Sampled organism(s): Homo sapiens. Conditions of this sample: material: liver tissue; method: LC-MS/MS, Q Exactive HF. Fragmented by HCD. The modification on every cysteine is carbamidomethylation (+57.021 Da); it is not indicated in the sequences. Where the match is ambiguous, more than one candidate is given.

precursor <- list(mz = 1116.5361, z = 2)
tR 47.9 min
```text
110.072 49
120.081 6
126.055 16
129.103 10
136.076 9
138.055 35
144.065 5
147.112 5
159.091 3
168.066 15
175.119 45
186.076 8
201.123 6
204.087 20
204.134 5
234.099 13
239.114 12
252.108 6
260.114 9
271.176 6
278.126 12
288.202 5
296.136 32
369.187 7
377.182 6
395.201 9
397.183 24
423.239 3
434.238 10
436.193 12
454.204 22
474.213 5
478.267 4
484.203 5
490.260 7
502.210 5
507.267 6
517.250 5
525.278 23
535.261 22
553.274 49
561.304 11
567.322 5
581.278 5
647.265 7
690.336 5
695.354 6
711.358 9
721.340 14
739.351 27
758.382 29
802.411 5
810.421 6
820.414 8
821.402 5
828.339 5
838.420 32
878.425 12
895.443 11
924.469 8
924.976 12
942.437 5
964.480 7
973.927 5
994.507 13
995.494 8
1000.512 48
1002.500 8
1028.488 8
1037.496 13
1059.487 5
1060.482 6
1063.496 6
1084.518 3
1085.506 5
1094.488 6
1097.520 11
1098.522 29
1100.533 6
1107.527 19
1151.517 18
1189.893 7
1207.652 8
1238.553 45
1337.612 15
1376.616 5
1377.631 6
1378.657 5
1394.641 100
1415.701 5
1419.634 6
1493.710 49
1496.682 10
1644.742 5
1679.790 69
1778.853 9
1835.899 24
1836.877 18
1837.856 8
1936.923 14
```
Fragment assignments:
377.182,y3
490.260,y4
561.304,y5
690.336,y6
878.425,y8
1094.488,y10
1151.517,y11
1238.553,y12
1337.612,y13
1394.641,y14
1493.710,y15
1679.790,y16
1778.853,y17
1835.899,y18
1936.923,y19
1037.496,y20(2+)
296.136,b3
397.183,b4
454.204,b5
553.274,b6
739.351,b7
838.420,b8
895.443,b9
994.507,b10
1376.616,y14-H2O
1377.631,y14-NH3
1028.488,y20-H2O(2+)
278.126,b3-H2O
436.193,b5-H2O
535.261,b6-H2O
721.340,b7-H2O
820.414,b8-H2O
1837.856,b19-H2O
369.187,a4
525.278,a6
711.358,a7
810.421,a8
1107.527,precursor-H2O(2+)
201.123,LS internal
239.114,TH internal
395.201,HTGV internal
110.072,H immonium
159.091,W immonium
Peptide call: GTHTGVWVGVSGSETSEALSRD 0.90
Explained intensity: 60%; Backbone bonds with an ion: 16 of 21; From protein: Fatty acid synthase (FASN, P49327); Residues the ladder does not order: G1-T2, S13-E14, T15-S16, S20-D22